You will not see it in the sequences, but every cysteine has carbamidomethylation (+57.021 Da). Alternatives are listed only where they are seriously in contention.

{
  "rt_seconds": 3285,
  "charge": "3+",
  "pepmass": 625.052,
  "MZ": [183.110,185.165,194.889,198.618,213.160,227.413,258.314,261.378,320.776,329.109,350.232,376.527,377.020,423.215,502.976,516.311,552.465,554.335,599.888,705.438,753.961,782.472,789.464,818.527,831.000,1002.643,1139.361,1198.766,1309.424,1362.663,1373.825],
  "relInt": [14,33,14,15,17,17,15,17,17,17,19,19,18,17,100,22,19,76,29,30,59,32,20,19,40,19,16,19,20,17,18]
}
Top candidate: IVPGPPNPVAIALAKFLR (prob. 0.90)
Mods: none; Intensity explained: 47%; Bond coverage: 7 of 17; Source protein: Translocation protein SEC62 (CTHT_0038490, G0S8L3); Residues whose order the peaks leave open: I1-V2, P6-N7, P8-V9, A10-I11, A12-R18
Peak labels:
185.17	a2
213.16	b2
554.34	y16³⁺
599.89	y11²⁺
705.44	y13²⁺
753.96	y14²⁺
782.47	y15²⁺
818.53	y7
831.00	y16²⁺
1002.64	y9
1198.77	y11

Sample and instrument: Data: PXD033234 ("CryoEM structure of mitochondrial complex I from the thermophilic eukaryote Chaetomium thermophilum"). The sample material stems from Thermochaetoides thermophila. Experimental condition: material: purified mitochondrial complex I. Proteolysis was carried out with trypsin. MS instrument: Orbitrap Fusion Lumos | fragmentation: HCD.